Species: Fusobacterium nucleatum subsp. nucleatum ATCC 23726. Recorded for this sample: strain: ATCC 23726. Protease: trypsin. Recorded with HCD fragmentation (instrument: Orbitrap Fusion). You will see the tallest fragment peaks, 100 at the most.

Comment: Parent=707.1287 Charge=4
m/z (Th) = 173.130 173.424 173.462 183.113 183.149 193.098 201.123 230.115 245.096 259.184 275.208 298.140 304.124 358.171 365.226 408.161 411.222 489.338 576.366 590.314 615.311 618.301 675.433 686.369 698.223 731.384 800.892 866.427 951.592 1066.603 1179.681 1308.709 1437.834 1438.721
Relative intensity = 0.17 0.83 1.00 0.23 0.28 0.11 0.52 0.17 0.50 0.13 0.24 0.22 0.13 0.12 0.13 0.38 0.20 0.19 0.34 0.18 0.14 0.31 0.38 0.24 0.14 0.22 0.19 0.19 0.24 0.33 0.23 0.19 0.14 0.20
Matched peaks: a2 at 201.12; y2 at 275.21; b3-H2O at 298.14; b4-H2O at 411.22; y4 at 489.34; y5 at 576.37; y6 at 675.43; y8 at 951.59; y9 at 1066.60; y10 at 1179.68; y11 at 1308.71
Ranking:
  EVSIPM(ox)YPILTQEELDYIVSTIKK (prob. 90%)
Mods: oxidation on M6
Formula: C129H209N27O41S
Theoretical neutral mass: 2824.4820 Da
Mass error: +1.3 ppm
Protein's organism: Fusobacterium nucleatum
Observed mass: 2824.486 Da
Stretches of unproven order: E1-E13, Y17-I18, T21-I22